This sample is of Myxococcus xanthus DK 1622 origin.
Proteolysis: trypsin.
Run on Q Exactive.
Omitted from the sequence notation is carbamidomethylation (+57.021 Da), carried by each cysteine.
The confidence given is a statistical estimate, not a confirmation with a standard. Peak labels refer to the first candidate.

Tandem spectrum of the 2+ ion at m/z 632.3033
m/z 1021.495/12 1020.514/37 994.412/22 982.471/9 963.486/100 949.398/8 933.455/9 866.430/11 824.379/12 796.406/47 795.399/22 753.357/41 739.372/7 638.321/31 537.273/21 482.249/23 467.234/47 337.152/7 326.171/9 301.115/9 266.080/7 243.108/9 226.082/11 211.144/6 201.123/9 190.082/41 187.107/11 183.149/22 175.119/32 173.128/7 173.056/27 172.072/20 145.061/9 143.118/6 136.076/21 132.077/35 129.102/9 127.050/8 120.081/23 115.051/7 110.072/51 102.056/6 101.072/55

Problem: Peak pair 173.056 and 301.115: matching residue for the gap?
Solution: The spacing comes out at 128.059. That corresponds to glutamine (Q), residue mass 128.059.

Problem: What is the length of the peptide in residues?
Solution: A total of 11 residues.

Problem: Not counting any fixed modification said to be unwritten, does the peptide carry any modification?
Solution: No reportable modification.

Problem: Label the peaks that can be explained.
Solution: 175.119 is y1, 537.273 is y4, 638.321 is y5, 753.357 is y6, 866.430 is y7, 963.486 is y8, 482.249 is y8^2+, 173.056 is b2, 301.115 is b3, 145.061 is a2, 326.171 is PLD internal, 101.072 is immonium Q, 136.076 is immonium Y

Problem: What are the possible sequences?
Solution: DGQPLDTYQAR (very strong, 99%)

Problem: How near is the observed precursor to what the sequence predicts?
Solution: The error is +2.3 ppm, given a calculated m/z of 632.3018.